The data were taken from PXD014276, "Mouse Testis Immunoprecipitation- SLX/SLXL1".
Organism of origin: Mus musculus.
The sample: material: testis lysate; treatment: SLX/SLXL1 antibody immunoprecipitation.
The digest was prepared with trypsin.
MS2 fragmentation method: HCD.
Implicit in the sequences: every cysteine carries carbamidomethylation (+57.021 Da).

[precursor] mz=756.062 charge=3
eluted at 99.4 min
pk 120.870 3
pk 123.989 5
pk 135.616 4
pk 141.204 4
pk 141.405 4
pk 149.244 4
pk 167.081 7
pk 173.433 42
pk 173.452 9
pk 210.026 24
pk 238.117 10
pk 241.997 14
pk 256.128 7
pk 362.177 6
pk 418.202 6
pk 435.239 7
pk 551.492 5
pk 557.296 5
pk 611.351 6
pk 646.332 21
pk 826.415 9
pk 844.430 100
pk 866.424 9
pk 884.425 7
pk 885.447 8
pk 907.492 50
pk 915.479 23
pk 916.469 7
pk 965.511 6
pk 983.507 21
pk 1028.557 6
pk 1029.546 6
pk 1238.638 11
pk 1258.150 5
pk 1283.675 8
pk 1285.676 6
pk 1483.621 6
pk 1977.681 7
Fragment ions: 435.239 is y3+ +PYR, 646.332 is y5+ +PN, 844.430 is y7+ +PT, 915.479 is y8+ +A, 1028.557 is y9+ +L, 1283.675 is y12+ +PSA, 557.296 is b5+, 884.425 is b8+ +PET, 983.507 is b9+ +V, 1238.638 is b12+ +PSA, 916.469 is b18++, 418.202 is y3-NH3+, 826.415 is y7-H2O+, 866.424 is b8-H2O+, 965.511 is b9-H2O+, 238.117 is internal PSA-H2O, 256.128 is internal PSA
Proposed sequence: DKLEAPETVPSALAPTPNPYR (fairly high)
Modified residues: none
Monoisotopic mass: 2265.1641 Da
Bonds covered: 8 of 20
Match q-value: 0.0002
Taxon: Mus musculus
Stretches of unproven order: D1-A5, P6-T8, P10-A12, P15-T16, P17-N18, P19-R21